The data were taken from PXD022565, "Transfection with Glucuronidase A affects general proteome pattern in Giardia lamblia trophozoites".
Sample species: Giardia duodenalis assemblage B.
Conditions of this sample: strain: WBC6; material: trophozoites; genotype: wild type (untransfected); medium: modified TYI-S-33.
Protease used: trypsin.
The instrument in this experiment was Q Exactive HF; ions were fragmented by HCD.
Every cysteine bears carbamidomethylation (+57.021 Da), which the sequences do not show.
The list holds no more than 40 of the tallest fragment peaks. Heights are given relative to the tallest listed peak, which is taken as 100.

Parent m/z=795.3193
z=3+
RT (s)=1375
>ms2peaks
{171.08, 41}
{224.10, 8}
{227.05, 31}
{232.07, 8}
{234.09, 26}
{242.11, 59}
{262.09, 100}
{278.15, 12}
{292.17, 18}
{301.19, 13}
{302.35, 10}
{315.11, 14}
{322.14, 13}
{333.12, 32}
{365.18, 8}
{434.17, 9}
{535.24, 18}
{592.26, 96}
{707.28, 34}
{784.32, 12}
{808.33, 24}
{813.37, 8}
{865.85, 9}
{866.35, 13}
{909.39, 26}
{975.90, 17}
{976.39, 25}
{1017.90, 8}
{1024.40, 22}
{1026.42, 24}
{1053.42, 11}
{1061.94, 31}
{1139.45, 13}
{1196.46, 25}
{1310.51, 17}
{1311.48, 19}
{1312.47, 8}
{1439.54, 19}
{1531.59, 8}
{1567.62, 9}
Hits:
* TCATGYYKENGDDTTDGPCMK - 99%
PTMs: only the fixed ones
Mass error: -1.8 ppm
Share of listed intensity explained: 73%
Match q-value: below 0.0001
Order not shown by the fragments: T1-C2, G5-Y6, P18-C19, M20-K21
Fragment assignments: 232.07 is int(CA) | 234.09 is a(2) | 262.09 is b(2) | 278.15 is y(2) | 292.17 is int(YK) | 315.11 is b(3)-18 | 322.14 is int(TGY) | 333.12 is b(3) | 434.17 is b(4) | 535.24 is y(4) | 592.26 is y(5) | 707.28 is y(6) | 784.32 is y(14)^2 | 808.33 is y(7) | 865.85 is y(15)^2 | 866.35 is y(15)^2 13C | 909.39 is y(8) | 975.90 is y(17)^2 | 1017.90 is y(18)-17^2 | 1024.40 is y(9) | 1026.42 is y(18)^2 | 1053.42 is y(19)-17^2 | 1061.94 is y(19)^2 | 1139.45 is y(10) | 1196.46 is y(11) | 1310.51 is y(12) | 1439.54 is y(13) | 1567.62 is y(14)